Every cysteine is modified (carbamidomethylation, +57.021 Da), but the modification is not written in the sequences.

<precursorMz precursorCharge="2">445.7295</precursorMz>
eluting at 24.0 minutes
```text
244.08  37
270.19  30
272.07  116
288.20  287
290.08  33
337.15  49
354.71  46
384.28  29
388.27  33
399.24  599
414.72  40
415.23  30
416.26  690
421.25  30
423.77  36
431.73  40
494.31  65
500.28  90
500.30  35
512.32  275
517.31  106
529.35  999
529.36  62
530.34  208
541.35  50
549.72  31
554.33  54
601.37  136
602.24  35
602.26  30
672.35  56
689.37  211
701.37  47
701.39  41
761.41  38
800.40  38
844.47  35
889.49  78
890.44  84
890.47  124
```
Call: ECGKIAGR (highly likely, 90%)
Mods: only the fixed ones
Formula: C35H63N13O12S
Theoretical neutral mass: 889.4440 Da
Mass error: +0.5 ppm
Intensity explained: 32%
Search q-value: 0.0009
Protein match: Cyanophycin synthetase (cphA, A0A3M7L8L0)
Location: 779-786
Species: Chryseobacterium nematophagum
Measured neutral mass: 889.444 Da
Annotated peaks:
```text
244.08  37 "unknown"
270.19  30 "unknown"
272.07  116 "b2-H2O"
288.20  287 "unknown"
290.08  33 "b2"
337.15  49 "unknown"
354.71  46 "unknown"
384.28  29 "unknown"
388.27  33 "unknown"
399.24  599 "y4-NH3"
414.72  40 "unknown"
415.23  30 "unknown"
416.26  690 "y4"
421.25  30 "unknown"
423.77  36 "unknown"
431.73  40 "unknown"
494.31  65 "unknown"
500.28  90 "unknown"
500.30  35 "unknown"
512.32  275 "unknown"
517.31  106 "unknown"
529.35  999 "unknown"
529.36  62 "unknown"
530.34  208 "unknown"
541.35  50 "unknown"
549.72  31 "unknown"
554.33  54 "unknown"
601.37  136 "y6"
602.24  35 "unknown"
602.26  30 "unknown"
672.35  56 "unknown"
689.37  211 "unknown"
701.37  47 "unknown"
701.39  41 "unknown"
761.41  38 "y7"
800.40  38 "unknown"
844.47  35 "unknown"
889.49  78 "unknown"
890.44  84 "unknown"
890.47  124 "unknown"
```

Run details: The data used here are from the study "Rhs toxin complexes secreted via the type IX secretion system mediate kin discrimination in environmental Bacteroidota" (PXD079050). The sample was obtained from Chryseobacterium nematophagum. Recorded for this sample: material: culture supernatant (secreted proteins); genotype: wild type; time: overnight culture; extract: TCA precipitation. Enzyme used for proteolysis: trypsin. MS instrument: timsTOF HT.